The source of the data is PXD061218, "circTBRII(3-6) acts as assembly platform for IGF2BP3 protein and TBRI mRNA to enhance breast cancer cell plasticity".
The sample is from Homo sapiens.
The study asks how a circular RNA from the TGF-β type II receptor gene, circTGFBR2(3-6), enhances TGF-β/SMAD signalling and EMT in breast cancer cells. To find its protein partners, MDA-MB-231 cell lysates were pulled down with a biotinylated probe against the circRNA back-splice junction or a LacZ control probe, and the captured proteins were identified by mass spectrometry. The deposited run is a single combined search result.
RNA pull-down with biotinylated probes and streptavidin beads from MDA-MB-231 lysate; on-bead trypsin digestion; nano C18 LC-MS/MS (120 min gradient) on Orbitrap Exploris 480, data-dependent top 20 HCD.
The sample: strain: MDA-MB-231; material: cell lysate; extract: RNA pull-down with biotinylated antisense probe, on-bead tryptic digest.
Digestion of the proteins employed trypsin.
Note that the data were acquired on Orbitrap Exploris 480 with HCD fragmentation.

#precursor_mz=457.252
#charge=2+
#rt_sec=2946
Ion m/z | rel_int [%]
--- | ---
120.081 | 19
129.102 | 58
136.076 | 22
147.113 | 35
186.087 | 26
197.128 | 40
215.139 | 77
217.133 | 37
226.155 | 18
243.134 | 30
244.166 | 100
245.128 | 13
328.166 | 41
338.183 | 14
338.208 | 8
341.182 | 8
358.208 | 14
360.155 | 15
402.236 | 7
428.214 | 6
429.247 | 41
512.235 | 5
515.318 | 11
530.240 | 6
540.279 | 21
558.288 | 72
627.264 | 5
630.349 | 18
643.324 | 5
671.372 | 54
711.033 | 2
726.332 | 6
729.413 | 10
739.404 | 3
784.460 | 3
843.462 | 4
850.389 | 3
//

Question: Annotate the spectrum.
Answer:
147.113 → y1 +K
244.166 → y2 +P
358.208 → y3 +N
429.247 → y4 +A
558.288 → y5 +E
671.372 → y6 +L
784.460 → y7 +L
243.134 → b2 +EL
129.102 → y1-H2O
226.155 → y2-H2O
341.182 → y3-NH3
540.279 → y5-H2O
338.208 → b3-H2O
215.139 → a2
186.087 → int AN
428.214 → int LEAN

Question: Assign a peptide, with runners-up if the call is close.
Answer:
- ELLEANPK, 99%

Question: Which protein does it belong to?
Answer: Poly [ADP-ribose] polymerase 2 (PARP2, Q9UGN5), residues 497 to 504.

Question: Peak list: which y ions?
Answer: y1, y2, y3, y4, y5, y6 and y7.

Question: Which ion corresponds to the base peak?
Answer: The peak at m/z 244.166 is assigned to y2, which represents the last 2 residues (PK), charge 1+.

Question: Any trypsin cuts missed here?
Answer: No site was missed.